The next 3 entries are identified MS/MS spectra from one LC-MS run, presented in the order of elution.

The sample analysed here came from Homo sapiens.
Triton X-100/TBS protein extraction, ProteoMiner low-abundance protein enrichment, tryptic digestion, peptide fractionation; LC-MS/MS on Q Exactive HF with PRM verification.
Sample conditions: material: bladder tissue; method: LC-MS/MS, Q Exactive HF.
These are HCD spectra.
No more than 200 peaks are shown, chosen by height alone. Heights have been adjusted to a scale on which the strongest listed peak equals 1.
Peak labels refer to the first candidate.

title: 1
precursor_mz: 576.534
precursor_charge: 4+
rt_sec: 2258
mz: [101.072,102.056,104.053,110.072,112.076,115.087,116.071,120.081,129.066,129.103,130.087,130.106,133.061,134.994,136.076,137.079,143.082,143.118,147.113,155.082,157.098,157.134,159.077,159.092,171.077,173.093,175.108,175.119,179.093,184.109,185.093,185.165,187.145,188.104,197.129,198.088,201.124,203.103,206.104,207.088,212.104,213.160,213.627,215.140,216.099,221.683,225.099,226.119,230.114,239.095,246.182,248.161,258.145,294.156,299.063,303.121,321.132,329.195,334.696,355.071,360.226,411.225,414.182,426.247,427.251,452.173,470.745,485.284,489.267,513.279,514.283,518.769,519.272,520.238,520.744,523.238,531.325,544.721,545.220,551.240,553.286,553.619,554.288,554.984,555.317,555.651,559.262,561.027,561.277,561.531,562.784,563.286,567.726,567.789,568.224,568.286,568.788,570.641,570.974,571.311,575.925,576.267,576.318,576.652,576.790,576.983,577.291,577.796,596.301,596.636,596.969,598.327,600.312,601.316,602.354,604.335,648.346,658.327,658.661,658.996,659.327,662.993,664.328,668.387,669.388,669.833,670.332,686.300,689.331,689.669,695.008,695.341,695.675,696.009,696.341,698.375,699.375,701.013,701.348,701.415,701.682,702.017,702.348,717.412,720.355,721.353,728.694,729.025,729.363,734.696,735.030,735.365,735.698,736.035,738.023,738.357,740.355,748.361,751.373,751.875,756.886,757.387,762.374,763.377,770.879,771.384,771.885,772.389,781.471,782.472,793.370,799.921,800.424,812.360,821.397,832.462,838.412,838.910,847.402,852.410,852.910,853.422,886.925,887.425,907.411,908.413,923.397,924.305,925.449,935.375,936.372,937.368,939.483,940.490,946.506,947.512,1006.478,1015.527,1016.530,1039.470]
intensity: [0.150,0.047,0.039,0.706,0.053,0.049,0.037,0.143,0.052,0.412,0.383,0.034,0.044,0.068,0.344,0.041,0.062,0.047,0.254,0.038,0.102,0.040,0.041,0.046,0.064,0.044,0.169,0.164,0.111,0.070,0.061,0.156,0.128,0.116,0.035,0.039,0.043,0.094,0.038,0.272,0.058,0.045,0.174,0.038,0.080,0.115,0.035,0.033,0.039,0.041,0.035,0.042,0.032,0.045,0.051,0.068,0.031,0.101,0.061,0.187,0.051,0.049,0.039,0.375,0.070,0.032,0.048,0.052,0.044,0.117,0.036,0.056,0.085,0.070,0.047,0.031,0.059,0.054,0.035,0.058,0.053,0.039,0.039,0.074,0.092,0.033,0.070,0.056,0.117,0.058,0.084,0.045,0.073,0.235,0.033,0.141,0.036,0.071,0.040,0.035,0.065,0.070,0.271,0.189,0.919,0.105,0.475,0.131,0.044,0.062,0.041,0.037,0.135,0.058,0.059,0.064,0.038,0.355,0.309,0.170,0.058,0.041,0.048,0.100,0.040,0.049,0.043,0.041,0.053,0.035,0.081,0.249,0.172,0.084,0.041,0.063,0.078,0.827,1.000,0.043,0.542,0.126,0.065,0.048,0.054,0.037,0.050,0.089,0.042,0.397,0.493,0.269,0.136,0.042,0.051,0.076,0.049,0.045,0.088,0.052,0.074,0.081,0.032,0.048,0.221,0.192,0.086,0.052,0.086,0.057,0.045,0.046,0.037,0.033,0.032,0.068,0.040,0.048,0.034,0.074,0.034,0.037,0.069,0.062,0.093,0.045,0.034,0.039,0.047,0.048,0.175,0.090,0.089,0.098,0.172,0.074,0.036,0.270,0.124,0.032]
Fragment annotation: 116.07 = y1, 329.20 = y3, 426.25 = y4, 213.63 = y4++, 513.28 = y5, 600.31 = y6, 763.38 = y7, 751.37 = y14++, 553.29 = y15+++, 596.30 = y16+++, 658.33 = y17+++, 701.01 = y18+++, 734.70 = y19+++, 203.10 = b2, 770.88 = b13++, 852.41 = b14++, 185.09 = b2-H2O, 762.37 = b13-NH3++, 886.93 = b15-H2O++, 175.11 = a2, 101.07 = immonium Q, 102.06 = immonium E, 136.08 = immonium Y, 159.09 = immonium W, 137.08 = immonium Y M+1, 427.25 = y4 M+1, 514.28 = y5 M+1, 553.62 = y15+++ M+1, 596.64 = y16+++ M+1, 596.97 = y16+++ M+2, 601.32 = y6 M+1, 658.66 = y17+++ M+1, 659.00 = y17+++ M+2, 659.33 = y17+++ M+3, 701.35 = y18+++ M+1, 701.68 = y18+++ M+2, 702.02 = y18+++ M+3, 735.03 = y19+++ M+1, 735.37 = y19+++ M+2, 735.70 = y19+++ M+3, 751.88 = y14++ M+1, 771.38 = b13++ M+1, 771.89 = b13++ M+2, 772.39 = b13++ M+3, 852.91 = b14++ M+1, 887.43 = b15-H2O++ M+1
Possible sequences:
  TTQWERPTRPASEYSSPGRP (99%)
Calculated monoisotopic mass: 2302.1091 Da; Bonds covered: 12 of 19; From protein: E3 ubiquitin-protein ligase SMURF2 (SMURF2, Q9HAU4); Residues: 182-201; Species: Homo sapiens

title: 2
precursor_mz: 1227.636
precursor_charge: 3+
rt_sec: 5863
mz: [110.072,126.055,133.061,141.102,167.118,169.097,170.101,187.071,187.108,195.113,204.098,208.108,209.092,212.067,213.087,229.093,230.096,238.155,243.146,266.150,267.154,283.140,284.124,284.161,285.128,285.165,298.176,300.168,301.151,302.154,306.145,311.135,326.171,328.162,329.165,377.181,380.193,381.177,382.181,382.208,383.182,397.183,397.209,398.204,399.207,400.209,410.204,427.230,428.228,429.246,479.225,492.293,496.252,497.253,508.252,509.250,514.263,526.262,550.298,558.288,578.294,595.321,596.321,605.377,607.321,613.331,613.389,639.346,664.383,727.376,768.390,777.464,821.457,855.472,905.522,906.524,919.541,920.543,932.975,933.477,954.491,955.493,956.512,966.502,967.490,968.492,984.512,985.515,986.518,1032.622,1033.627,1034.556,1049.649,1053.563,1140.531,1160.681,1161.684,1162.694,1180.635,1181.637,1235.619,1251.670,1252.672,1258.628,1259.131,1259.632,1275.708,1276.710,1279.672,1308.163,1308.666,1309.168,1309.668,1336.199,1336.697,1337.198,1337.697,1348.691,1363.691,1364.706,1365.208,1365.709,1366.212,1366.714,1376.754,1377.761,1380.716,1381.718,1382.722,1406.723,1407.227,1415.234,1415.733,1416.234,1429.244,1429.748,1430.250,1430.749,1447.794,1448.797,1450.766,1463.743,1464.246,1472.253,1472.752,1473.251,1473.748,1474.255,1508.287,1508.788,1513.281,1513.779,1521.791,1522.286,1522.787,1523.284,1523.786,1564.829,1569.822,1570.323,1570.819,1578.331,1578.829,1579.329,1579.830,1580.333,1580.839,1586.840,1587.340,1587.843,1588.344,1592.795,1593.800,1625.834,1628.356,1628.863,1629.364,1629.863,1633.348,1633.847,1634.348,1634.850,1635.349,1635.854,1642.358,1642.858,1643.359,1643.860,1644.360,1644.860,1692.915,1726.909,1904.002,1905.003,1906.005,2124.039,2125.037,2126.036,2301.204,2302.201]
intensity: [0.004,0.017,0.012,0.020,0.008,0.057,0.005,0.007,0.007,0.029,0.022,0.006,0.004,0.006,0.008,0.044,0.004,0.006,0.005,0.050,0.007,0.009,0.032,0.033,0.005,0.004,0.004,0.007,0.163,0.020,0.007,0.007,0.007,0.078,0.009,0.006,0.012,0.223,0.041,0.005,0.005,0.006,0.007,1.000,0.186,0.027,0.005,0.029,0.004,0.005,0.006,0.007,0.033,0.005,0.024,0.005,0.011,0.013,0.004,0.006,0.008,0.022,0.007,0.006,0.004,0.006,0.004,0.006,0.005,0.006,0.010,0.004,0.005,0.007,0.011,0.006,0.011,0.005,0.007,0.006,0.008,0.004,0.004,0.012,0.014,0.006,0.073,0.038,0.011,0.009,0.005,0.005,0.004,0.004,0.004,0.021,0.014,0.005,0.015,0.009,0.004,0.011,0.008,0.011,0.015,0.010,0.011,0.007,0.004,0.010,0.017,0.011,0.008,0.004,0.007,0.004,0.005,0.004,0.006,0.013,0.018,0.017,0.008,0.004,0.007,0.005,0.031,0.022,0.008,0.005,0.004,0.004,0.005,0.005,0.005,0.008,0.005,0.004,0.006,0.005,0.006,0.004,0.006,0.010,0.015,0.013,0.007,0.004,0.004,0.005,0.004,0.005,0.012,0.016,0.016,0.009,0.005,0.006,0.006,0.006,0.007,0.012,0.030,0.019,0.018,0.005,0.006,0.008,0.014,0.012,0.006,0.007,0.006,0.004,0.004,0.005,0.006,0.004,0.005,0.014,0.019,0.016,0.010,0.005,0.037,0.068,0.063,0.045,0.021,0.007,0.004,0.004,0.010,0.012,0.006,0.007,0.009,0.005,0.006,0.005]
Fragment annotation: 133.06 = y1, 204.10 = y2, 301.15 = y3, 398.20 = y4, 526.26 = y5, 639.35 = y6, 2301.20 = y22, 1726.91 = y33++, 229.09 = b2, 328.16 = b3, 427.23 = b4, 514.26 = b5, 613.33 = b6, 727.38 = b7, 855.47 = b8, 984.51 = b9, 1180.64 = b11, 1251.67 = b12, 1380.72 = b13, 1592.80 = b15, 2124.04 = b20, 1258.63 = b24++, 1308.16 = b25++, 1364.71 = b26++, 1415.23 = b27++, 1472.25 = b28++, 1521.79 = b29++, 1578.33 = b30++, 1642.36 = b31++, 187.07 = y2-NH3, 283.14 = y3-H2O, 284.12 = y3-NH3, 380.19 = y4-H2O, 381.18 = y4-NH3, 212.07 = b2-NH3, 311.14 = b3-NH3, 410.20 = b4-NH3, 496.25 = b5-H2O, 595.32 = b6-H2O, 966.50 = b9-H2O, 967.49 = b9-NH3, 1363.69 = b13-NH3, 1406.72 = b27-NH3++, 1463.74 = b28-NH3++, 1513.28 = b29-NH3++, 1569.82 = b30-NH3++, 1633.35 = b31-H2O++, 1633.85 = b31-NH3++, 300.17 = a3, 956.51 = a9, 141.10 = PA-CO internal, 167.12 = PP-CO internal, 169.10 = PA internal, 187.11 = VS internal, 195.11 = PP internal, 213.09 = PD internal, 243.15 = NK internal, 266.15 = PPA internal, 326.17 = EPV internal, 397.21 = EPVA internal, 429.25 = SVNK internal, 110.07 = immonium H, 170.10 = PA internal M+1, 230.10 = b2 M+1, 267.15 = PPA internal M+1, 285.13 = y3-NH3 M+1, 302.15 = y3 M+1, 329.17 = b3 M+1, 382.18 = y4-NH3 M+1, 383.18 = y4-NH3 M+2, 399.21 = y4 M+1, 400.21 = y4 M+2, 497.25 = b5-H2O M+1, 596.32 = b6-H2O M+1, 968.49 = b9-NH3 M+1, 985.52 = b9 M+1, 986.52 = b9 M+2, 1181.64 = b11 M+1, 1252.67 = b12 M+1, 1259.13 = b24++ M+1, 1259.63 = b24++ M+2, 1308.67 = b25++ M+1, 1309.17 = b25++ M+2, 1309.67 = b25++ M+3, 1365.21 = b26++ M+1, 1365.71 = b26++ M+2, 1366.21 = b26++ M+3, 1381.72 = b13 M+1, 1382.72 = b13 M+2, 1407.23 = b27-NH3++ M+1, 1415.73 = b27++ M+1, 1416.23 = b27++ M+2, 1464.25 = b28-NH3++ M+1, 1472.75 = b28++ M+1, 1473.25 = b28++ M+2, 1473.75 = b28++ M+3, 1513.78 = b29-NH3++ M+1, 1522.29 = b29++ M+1, 1522.79 = b29++ M+2, 1523.28 = b29++ M+3, 1570.32 = b30-NH3++ M+1, 1570.82 = b30-NH3++ M+2, 1578.83 = b30++ M+1, 1579.33 = b30++ M+2, 1579.83 = b30++ M+3, 1593.80 = b15 M+1, 1634.35 = b31-NH3++ M+1, 1634.85 = b31-NH3++ M+2, 1635.35 = b31-NH3++ M+3, 1642.86 = b31++ M+1, 1643.36 = b31++ M+2, 1643.86 = b31++ M+3, 2125.04 = b20 M+1, 2126.04 = b20 M+2, 2302.20 = y22 M+1
Possible sequences:
  NNVVSVNKEPVAEPDIMATN(deam)GVVHVITNVLQPPAN (90%)
Calculated monoisotopic mass: 3679.8880 Da; Bonds covered: 24 of 34; From protein: Transforming growth factor-beta-induced protein ig-h3 (TGFBI, Q15582); Residues: 603-637; Species: Homo sapiens

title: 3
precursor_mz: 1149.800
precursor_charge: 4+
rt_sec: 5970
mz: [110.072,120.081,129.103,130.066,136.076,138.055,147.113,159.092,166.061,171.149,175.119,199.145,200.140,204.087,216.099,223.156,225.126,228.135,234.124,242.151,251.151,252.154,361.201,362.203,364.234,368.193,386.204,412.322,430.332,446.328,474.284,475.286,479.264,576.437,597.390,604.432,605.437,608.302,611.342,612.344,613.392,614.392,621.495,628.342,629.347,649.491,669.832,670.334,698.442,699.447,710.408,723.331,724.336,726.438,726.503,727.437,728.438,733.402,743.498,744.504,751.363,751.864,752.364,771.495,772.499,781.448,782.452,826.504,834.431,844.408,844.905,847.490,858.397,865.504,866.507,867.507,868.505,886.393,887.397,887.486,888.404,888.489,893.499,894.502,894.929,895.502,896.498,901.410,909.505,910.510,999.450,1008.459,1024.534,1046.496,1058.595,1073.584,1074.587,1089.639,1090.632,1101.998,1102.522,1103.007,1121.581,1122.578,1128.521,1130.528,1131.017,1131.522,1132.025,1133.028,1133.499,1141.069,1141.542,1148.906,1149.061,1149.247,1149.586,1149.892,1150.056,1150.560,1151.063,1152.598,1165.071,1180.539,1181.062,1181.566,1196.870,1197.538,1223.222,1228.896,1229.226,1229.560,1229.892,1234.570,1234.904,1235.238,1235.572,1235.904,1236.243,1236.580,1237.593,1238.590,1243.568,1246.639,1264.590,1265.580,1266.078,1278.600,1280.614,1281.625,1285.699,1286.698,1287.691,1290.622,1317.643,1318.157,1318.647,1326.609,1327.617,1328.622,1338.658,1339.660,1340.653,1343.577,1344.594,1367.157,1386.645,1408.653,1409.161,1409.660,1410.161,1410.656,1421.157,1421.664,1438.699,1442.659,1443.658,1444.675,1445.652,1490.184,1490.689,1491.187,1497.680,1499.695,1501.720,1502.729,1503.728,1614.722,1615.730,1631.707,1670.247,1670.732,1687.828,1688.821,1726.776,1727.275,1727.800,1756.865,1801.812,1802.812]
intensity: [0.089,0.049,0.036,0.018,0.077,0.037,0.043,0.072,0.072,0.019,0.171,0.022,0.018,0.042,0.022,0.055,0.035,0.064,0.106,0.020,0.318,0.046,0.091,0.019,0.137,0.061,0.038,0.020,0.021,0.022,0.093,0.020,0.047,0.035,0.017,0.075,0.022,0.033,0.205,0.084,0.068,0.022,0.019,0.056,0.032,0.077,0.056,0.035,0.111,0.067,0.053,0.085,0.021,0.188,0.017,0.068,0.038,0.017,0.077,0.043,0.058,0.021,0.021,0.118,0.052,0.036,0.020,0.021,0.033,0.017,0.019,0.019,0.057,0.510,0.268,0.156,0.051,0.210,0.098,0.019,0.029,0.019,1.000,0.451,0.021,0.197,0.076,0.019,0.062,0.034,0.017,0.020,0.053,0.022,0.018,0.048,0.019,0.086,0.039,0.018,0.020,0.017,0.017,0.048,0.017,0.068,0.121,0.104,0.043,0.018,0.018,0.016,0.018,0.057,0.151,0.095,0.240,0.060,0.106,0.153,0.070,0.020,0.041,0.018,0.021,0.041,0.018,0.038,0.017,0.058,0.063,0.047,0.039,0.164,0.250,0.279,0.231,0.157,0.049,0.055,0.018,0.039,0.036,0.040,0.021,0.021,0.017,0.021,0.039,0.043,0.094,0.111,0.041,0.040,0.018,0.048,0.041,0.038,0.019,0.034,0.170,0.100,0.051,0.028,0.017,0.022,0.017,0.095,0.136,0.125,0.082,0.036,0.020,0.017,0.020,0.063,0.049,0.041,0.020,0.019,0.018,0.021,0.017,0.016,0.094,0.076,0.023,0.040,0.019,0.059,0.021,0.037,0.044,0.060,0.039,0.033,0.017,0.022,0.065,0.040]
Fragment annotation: 175.12 = y1, 361.20 = y2, 474.28 = y3, 611.34 = y4, 710.41 = y5, 781.45 = y6, 909.51 = y7, 1024.53 = y8, 1152.60 = y9, 1281.63 = y10, 1338.66 = y11, 669.83 = y11++, 1501.72 = y12, 751.36 = y12++, 844.41 = y13++, 894.93 = y14++, 1130.53 = y18++, 1408.65 = y23++, 1490.18 = y24++, 1196.87 = y29+++, 1234.57 = y30+++, 129.10 = a1, 364.23 = LHL internal, 479.26 = LHLD internal, 110.07 = immonium H, 136.08 = immonium Y, 159.09 = immonium W, 362.20 = y2 M+1, 475.29 = y3 M+1, 612.34 = y4 M+1, 670.33 = y11++ M+1, 751.86 = y12++ M+1, 752.36 = y12++ M+2, 782.45 = y6 M+1, 844.91 = y13++ M+1, 910.51 = y7 M+1, 1234.90 = y30+++ M+1, 1235.24 = y30+++ M+2, 1235.57 = y30+++ M+3, 1339.66 = y11 M+1, 1340.65 = y11 M+2, 1409.16 = y23++ M+1, 1409.66 = y23++ M+2, 1410.16 = y23++ M+3, 1490.69 = y24++ M+1, 1491.19 = y24++ M+2, 1502.73 = y12 M+1, 1503.73 = y12 M+2
Possible sequences:
  (carb)-LTEAVLPKLHLDEDYPC(cam)SLVGNWNTWYGEQDQAVHLWR (90%)
Calculated monoisotopic mass: 4595.1968 Da; Bonds covered: 19 of 37; From protein: Protein NipSnap homolog 1 (NIPSNAP1, Q9BPW8); Residues: 90-127; Species: Homo sapiens